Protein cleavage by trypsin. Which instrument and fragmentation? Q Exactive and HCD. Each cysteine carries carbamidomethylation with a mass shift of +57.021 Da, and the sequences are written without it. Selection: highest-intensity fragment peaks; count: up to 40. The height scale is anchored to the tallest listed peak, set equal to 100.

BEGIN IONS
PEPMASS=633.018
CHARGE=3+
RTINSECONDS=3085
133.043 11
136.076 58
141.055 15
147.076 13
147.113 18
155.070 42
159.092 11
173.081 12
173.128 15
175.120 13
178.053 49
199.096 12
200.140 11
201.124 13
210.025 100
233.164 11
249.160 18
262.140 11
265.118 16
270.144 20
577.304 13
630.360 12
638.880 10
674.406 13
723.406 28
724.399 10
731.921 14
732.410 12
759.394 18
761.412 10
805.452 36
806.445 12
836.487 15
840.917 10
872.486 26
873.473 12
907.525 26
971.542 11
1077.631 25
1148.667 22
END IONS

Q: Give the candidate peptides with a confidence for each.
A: SSIFDAKAGIALSDKFVK
ID confidence: very high
Other possibilities: none close

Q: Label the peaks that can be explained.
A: {"y15^2+": 805.452, "y6": 723.406, "y8": 907.525, "y10": 1077.631, "y11": 1148.667, "b3-H2O": 270.144, "y1": 147.113, "y7": 836.487, "y14^2+": 731.921, "a2": 147.076, "y13^2+": 674.406, "y12^2+": 638.880}

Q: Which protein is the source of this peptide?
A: Glyceraldehyde-3-phosphate dehydrogenase GAPC2, cytosolic (GAPC2, Q9FX54), residues 296 to 313 (shared; other genes: 7).

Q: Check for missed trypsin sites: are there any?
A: Missed cleavage count: 2; located after K7 and K15.

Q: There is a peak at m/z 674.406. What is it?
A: The peak at m/z 674.406 is y13^2+: the last 13 residues (AKAGIALSDKFVK), charge 2+.